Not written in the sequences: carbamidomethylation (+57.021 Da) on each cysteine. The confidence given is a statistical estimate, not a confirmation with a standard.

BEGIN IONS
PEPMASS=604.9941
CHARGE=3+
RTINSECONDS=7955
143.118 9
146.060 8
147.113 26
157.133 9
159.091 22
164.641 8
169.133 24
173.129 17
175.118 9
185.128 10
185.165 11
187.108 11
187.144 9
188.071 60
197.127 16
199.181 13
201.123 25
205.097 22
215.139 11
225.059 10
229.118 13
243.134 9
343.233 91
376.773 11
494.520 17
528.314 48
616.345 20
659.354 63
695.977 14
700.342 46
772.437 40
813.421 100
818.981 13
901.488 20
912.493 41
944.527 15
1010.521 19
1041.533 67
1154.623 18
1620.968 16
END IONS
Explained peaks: y1+ (147.113); imm. W (159.091); internal PV-CO (169.133); internal PV (197.127); a2+ (201.123); internal EL-CO (215.139); b2+ (229.118); internal EL (243.134); y3+ (343.233); y5+ (528.314); y6+ (659.354); b5+ (700.342); y7+ (772.437); b6+ (813.421); y8+ (901.488); b7+ (912.493); b8+ (1041.533); b9+ (1154.623)
Peptide call: DIRWELVELMGQPVK
P(correct): 99%
Modifications: none
Calculated monoisotopic mass: 1811.9604 Da
Precursor error: +0.0 ppm
Bond coverage: 9 of 14
Protein: DUF306 domain-containing protein (B9G79_06060, A0A1Z3ND80)
Protein positions: 13-27
Species: Bdellovibrio bacteriovorus

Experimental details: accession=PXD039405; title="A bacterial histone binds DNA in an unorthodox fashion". The sample: organism: Bdellovibrio bacteriovorus; material: cells; extract: whole cell extract; method: Q Exactive, HCD, 120 min gradient. The sample was digested using trypsin. Fragmentation mode: HCD.